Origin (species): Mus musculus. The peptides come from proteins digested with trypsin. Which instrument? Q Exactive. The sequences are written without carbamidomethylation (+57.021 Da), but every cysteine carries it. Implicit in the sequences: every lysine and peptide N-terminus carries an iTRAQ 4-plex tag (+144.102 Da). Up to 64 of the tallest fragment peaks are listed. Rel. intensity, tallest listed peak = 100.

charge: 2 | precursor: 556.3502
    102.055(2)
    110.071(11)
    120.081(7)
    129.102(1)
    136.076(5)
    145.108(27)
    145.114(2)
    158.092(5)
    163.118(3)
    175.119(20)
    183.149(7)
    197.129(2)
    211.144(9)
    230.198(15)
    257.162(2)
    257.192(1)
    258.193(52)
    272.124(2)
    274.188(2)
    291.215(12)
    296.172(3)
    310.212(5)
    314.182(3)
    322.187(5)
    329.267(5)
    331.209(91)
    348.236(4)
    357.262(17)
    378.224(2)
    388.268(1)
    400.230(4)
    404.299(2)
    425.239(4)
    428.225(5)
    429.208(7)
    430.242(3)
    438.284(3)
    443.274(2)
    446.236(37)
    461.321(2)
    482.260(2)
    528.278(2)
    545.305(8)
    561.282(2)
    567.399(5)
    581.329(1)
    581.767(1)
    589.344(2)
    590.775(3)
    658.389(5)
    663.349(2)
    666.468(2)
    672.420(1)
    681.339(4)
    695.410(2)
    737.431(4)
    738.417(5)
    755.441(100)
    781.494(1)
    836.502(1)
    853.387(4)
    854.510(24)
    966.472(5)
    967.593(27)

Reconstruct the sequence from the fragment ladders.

Precursor m/z 556.3502, charge 2+, neutral mass 1110.686 Da.

Start at 19.018 (water plus a proton) and follow the y series from the C-terminus:
y1 175.119: +156.101 = R
y2 274.188: +99.069 = V
y3 331.209: +57.021 = G
y4 446.236: +115.027 = a mass that would fit D
y5 545.305: +99.069 = V
y6 658.389: +113.084 = L/I
y7 755.441: +97.052 = P
y8 854.510: +99.069 = V
Subtract the last y ion from the whole peptide (MH+): 257.18 = L/I with the terminal +144.10

In the b series, reading runs from the N-terminus and begins at a proton (1.007):
b1 258.193: +257.186 = L/I with the terminal +144.10
b2 357.262: +99.069 = V
b4 567.399: +210.137 = a gap that fits L/I + P (order open)
b5 666.468: +99.069 = V
b6 781.494: +115.026 = a mass that would fit D
Difference between MH+ less water and the last b ion: 312.19 = a mass that would fit R + R

Reading, N- to C-terminus: LVPLV<gap 115.026>GVR (unresolved stretches are given as masses). Each L may be isoleucine.

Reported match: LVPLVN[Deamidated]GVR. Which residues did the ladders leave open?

115.026 Da is N[Deamidated], whose residues add up to 115.027.
Whole peptide: calculated 1110.688 Da, measured 1110.686.

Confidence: confident
Identified fragments:
- intact tag, 145.11
- y1-NH3+, 158.09
- y1+, 175.12
- int. PL-CO, 183.15
- int. VP, 197.13
- int. PL, 211.14
- a1+, 230.20
- y2-NH3+, 257.16
- b1+, 258.19
- int. VN[Deamidated]G, 272.12
- y2+, 274.19
- int. VPL, 310.21
- y3-NH3+, 314.18
- a2+, 329.27
- y3+, 331.21
- b2+, 357.26
- y7++, 378.22
- int. PLVN[Deamidated], 425.24
- y4-H2O+, 428.23
- y4-NH3+, 429.21
- y4+, 446.24
- int. PLVN[Deamidated]G, 482.26
- y5-NH3+, 528.28
- y5+, 545.31
- b4+, 567.40
- int. PLVN[Deamidated]GV, 581.33
- y6+, 658.39
- b5+, 666.47
- y7-NH3+, 738.42
- y7+, 755.44
- b6+, 781.49
- y8+, 854.51